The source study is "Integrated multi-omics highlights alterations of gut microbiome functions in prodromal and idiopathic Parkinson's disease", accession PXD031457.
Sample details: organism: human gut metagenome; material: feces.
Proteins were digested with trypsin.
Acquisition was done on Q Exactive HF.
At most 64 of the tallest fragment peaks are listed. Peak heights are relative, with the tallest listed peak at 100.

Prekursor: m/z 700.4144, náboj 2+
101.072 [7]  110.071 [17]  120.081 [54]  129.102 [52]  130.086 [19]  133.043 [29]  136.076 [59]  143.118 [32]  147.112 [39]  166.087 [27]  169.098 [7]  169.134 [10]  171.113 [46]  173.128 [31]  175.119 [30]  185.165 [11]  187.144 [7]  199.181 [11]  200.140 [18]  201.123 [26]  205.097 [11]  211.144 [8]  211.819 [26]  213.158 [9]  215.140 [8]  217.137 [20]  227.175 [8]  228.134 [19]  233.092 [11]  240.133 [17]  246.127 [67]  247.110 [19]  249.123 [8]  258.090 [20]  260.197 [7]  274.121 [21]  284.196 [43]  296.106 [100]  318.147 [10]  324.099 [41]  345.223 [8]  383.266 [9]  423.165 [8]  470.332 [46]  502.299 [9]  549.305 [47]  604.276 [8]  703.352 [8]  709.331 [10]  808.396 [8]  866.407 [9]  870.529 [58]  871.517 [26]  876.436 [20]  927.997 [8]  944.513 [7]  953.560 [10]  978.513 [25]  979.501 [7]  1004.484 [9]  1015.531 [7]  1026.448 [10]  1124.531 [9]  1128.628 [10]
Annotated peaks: 129.10: y(1)-H2O | 130.09: y(1)-NH3 | 143.12: a(2) | 147.11: y(1) | 171.11: b(2) | 260.20: y(2) | 284.20: b(3) | 383.27: b(4) | 470.33: y(4) | 870.53: y(8) | 953.56: y(9)-CH4SO
Possible sequences: {"AVIVM[Oxidation]PTTTPLIK": 0.99}
Modified residues: oxidation on M5 | Calculated mass: 1398.8156 Da | Error: -1.0 ppm | Intensity explained: 26% | Order taken from the database: A1-V2, P6-T9, P10-L11